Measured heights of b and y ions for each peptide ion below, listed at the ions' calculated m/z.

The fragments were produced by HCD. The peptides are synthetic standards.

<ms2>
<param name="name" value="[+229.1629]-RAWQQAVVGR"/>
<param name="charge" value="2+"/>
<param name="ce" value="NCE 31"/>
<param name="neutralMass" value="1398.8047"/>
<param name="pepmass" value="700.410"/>
<mz_array>232.14 331.21 386.27 430.28 450.26 457.31 485.77 501.31 535.31 584.84 613.35 629.37 643.39 757.43 771.45 899.50 943.51 970.54 1014.55 1069.61 1168.68 1225.70</mz_array>
<intensity_array>0.170 0.160 0.690 0.120 0.090 0.080 0.310 0.070 0.680 0.600 0.460 0.070 0.070 0.100 0.100 0.070 0.280 0.120 1.000 0.300 0.210 0.710</intensity_array>
<label>"y2" "y3" "b1" "y4" "b5(2+)" "b2" "b6(2+)" "y5" "b7(2+)" "b8(2+)" "b9(2+)" "y6" "b3" "y7" "b4" "b5" "y8" "b6" "y9" "b7" "b8" "b9"</label>
</ms2>

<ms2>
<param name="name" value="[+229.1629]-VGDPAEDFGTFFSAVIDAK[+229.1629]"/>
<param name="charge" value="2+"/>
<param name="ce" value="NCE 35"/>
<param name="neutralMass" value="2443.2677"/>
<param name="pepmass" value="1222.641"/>
<mz_array>329.24 376.28 386.26 447.31 501.29 562.34 598.34 669.38 675.42 774.49 798.42 845.53 913.45 932.56 1060.51 1079.63 1117.54 1218.58 1226.70 1327.75 1365.65 1384.77 1512.72 1531.84 1599.75 1646.86 1670.79 1769.86 1775.91 1882.94 1944.00 1997.97</mz_array>
<intensity_array>0.100 0.130 0.050 0.460 1.000 0.120 0.020 0.040 0.100 0.060 0.070 0.050 0.190 0.090 0.050 0.070 0.030 0.050 0.050 0.030 0.040 0.060 0.030 0.080 0.020 0.040 0.030 0.030 0.020 0.020 0.150 0.050</intensity_array>
<label>"b1" "y1" "b2" "y2" "b3" "y3" "b4" "b5" "y4" "y5" "b6" "y6" "b7" "y7" "b8" "y8" "b9" "b10" "y9" "y10" "b11" "y11" "b12" "y12" "b13" "y13" "b14" "b15" "y14" "b16" "y16" "b17"</label>
</ms2>

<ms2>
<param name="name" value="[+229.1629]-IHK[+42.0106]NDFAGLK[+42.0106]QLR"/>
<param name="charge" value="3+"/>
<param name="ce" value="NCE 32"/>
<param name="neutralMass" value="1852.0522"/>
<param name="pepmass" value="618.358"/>
<mz_array>175.12 288.20 293.69 325.71 343.25 350.23 378.74 382.73 414.26 416.26 440.25 480.31 513.78 549.30 577.81 586.37 650.42 699.45 756.47 764.46 827.51 879.49 974.58 1026.56 1089.61 1097.59 1154.62 1203.65</mz_array>
<intensity_array>0.090 0.050 0.030 0.150 0.130 0.020 0.030 0.250 0.020 0.100 1.000 0.290 0.160 0.070 0.050 0.200 0.070 0.070 0.530 0.030 0.360 0.060 0.100 0.010 0.050 0.010 0.010 0.030</intensity_array>
<label>"y1" "y2" "y4(2+)" "b3(2+)" "b1" "y5(2+)" "y6(2+)" "b4(2+)" "y7(2+)" "y3" "b5(2+)" "b2" "b6(2+)" "b7(2+)" "b8(2+)" "y4" "b3" "y5" "y6" "b4" "y7" "b5" "y8" "b6" "y9" "b7" "b8" "y10"</label>
</ms2>

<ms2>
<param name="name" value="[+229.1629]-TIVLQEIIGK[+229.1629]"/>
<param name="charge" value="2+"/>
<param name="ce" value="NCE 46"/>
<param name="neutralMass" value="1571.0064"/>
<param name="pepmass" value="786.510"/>
<mz_array>331.22 376.28 433.30 444.30 543.37 546.38 656.45 659.47 784.51 788.51 913.56 916.57 1026.64 1029.65</mz_array>
<intensity_array>1.000 0.170 0.420 0.860 0.670 0.230 0.260 0.100 0.200 0.060 0.190 0.030 0.020 0.030</intensity_array>
<label>"b1" "y1" "y2" "b2" "b3" "y3" "b4" "y4" "b5" "y5" "b6" "y6" "b7" "y7"</label>
</ms2>

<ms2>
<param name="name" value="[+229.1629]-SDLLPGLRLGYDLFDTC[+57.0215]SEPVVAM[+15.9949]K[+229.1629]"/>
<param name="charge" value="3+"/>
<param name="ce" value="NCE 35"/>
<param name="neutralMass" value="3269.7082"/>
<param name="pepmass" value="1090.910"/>
<mz_array>317.20 347.21 376.28 432.23 445.27 523.31 541.33 545.31 594.35 597.87 658.40 693.42 707.92 755.45 765.43 792.49 812.47 821.97 889.54 895.51 953.02 1003.54 1018.58 1083.56 1105.61 1127.07 1191.60 1240.12 1289.66 1307.17 1339.19 1366.69 1374.71 1481.72 1529.85 1741.87 1905.03</mz_array>
<intensity_array>0.091 0.018 0.327 0.709 0.055 0.091 0.091 0.400 0.218 0.018 0.691 0.127 0.055 0.018 1.000 0.036 0.036 0.073 0.273 0.109 0.909 0.091 0.036 0.127 0.055 0.109 0.491 0.127 0.164 0.055 0.109 0.109 0.073 0.018 0.055 0.018 0.036</intensity_array>
<label>"b1" "y4(2+)" "y1" "b2" "y6(2+)" "y2" "b8(2+)" "b3" "y3" "b9(2+)" "b4" "y4" "b11(2+)" "b5" "b12(2+)" "y5" "b6" "b13(2+)" "y6" "b14(2+)" "b15(2+)" "b16(2+)" "y7" "b17(2+)" "y8" "b18(2+)" "b19(2+)" "b20(2+)" "b21(2+)" "y21(2+)" "b22(2+)" "y10" "b23(2+)" "y11" "b12" "y13" "b15"</label>
</ms2>

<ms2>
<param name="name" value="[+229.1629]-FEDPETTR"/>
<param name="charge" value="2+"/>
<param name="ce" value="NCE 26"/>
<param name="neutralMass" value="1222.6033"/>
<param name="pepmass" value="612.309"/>
<mz_array>175.12 377.21 506.28 621.31 718.34 847.40 948.45 1049.50</mz_array>
<intensity_array>0.040 0.060 0.030 1.000 0.020 0.070 0.020 0.020</intensity_array>
<label>"y1" "y3" "b2" "b3" "y6" "b5" "b6" "b7"</label>
</ms2>

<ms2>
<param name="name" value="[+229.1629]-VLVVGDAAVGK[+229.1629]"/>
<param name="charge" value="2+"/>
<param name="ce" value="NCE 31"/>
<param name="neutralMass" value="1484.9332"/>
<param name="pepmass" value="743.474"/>
<mz_array>329.24 376.28 433.30 442.32 532.37 541.39 603.40 640.46 674.44 697.48 789.47 812.51 846.49 883.55 945.56 954.58 1044.63 1053.65 1110.67 1157.71</mz_array>
<intensity_array>0.770 0.160 0.540 0.740 0.260 1.000 0.200 0.650 0.760 0.120 0.160 0.650 0.930 0.170 0.750 0.260 0.410 0.230 0.060 0.530</intensity_array>
<label>"b1" "y1" "y2" "b2" "y3" "b3" "y4" "b4" "y5" "b5" "y6" "b6" "y7" "b7" "y8" "b8" "y9" "b9" "b10" "y10"</label>
</ms2>

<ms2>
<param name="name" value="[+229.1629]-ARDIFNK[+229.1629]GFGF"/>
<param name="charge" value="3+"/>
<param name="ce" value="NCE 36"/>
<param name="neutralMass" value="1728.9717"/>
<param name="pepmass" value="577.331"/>
<mz_array>166.09 223.11 229.16 286.67 301.21 343.21 370.18 416.75 473.77 572.34 652.40 680.91 685.42 715.39 754.44 782.95 784.46 832.49 898.50 946.53 1045.57 1158.65 1273.68</mz_array>
<intensity_array>0.436 0.487 0.128 1.000 0.077 0.103 0.051 0.128 0.205 0.385 0.179 0.333 0.103 0.128 0.205 0.205 0.385 0.154 0.385 0.359 0.256 0.308 0.077</intensity_array>
<label>"y1" "y2" "b2(2+)" "b3(2+)" "b1" "b4(2+)" "y3" "b5(2+)" "b6(2+)" "b3" "b7(2+)" "b8(2+)" "b4" "y10(2+)" "b9(2+)" "b10(2+)" "y5" "b5" "y6" "b6" "y7" "y8" "y9"</label>
</ms2>

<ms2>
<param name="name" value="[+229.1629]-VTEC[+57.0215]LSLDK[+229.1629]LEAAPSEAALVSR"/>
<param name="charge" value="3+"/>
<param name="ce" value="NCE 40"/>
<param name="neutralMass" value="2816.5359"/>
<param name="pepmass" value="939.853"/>
<mz_array>175.12 262.15 329.24 361.22 430.29 474.30 545.34 559.33 616.38 719.36 745.42 752.93 809.47 832.44 835.99 873.99 893.50 909.51 919.48 929.51 945.03 950.04 993.56 1000.54 1032.56 1037.07 1050.10 1071.58 1101.59 1130.11 1137.11 1147.59 1172.63 1194.64 1200.62 1245.16 1313.71 1322.22 1670.96</mz_array>
<intensity_array>0.710 0.220 0.920 0.130 0.340 0.140 0.180 0.530 0.610 0.620 0.130 0.480 0.250 0.480 0.580 0.710 0.090 0.600 0.360 1.000 0.590 0.060 0.110 0.440 0.110 0.040 0.050 0.690 0.160 0.040 0.090 0.660 0.060 0.040 0.490 0.070 0.330 0.060 0.050</intensity_array>
<label>"y1" "y2" "b1" "y3" "b2" "y4" "y5" "b3" "y6" "b4" "y7" "b9(2+)" "b10(2+)" "b5" "y14(2+)" "b11(2+)" "y15(2+)" "b12(2+)" "b6" "y9" "b13(2+)" "y16(2+)" "y17(2+)" "y10" "b7" "b15(2+)" "y18(2+)" "y11" "b16(2+)" "y19(2+)" "b17(2+)" "b8" "b18(2+)" "y20(2+)" "y12" "y21(2+)" "y13" "b21(2+)" "y14"</label>
</ms2>

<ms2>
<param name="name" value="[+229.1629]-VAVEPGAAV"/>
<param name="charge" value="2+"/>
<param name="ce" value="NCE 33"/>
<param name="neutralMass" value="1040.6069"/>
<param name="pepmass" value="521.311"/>
<mz_array>118.09 189.12 260.16 329.24 400.28 414.23 499.34 628.39 725.44 782.46 853.50 924.54</mz_array>
<intensity_array>0.120 0.280 0.010 0.080 0.120 0.160 0.320 1.000 0.020 0.450 0.300 0.060</intensity_array>
<label>"y1" "y2" "y3" "b1" "b2" "y5" "b3" "b4" "b5" "b6" "b7" "b8"</label>
</ms2>

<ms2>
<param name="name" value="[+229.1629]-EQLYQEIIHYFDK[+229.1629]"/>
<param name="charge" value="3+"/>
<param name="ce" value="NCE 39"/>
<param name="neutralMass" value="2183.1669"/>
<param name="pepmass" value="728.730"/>
<mz_array>359.21 376.28 469.75 487.27 491.30 600.36 638.37 692.38 763.42 801.43 891.48 904.96 938.49 1020.52 1051.58 1133.60 1246.69</mz_array>
<intensity_array>0.120 0.920 0.290 0.340 0.330 0.730 0.900 0.060 0.590 0.930 0.340 0.030 0.420 1.000 0.100 0.430 0.250</intensity_array>
<label>"b1" "y1" "y5(2+)" "b2" "y2" "b3" "y3" "b9(2+)" "b4" "y4" "b5" "b12(2+)" "y5" "b6" "y6" "b7" "b8"</label>
</ms2>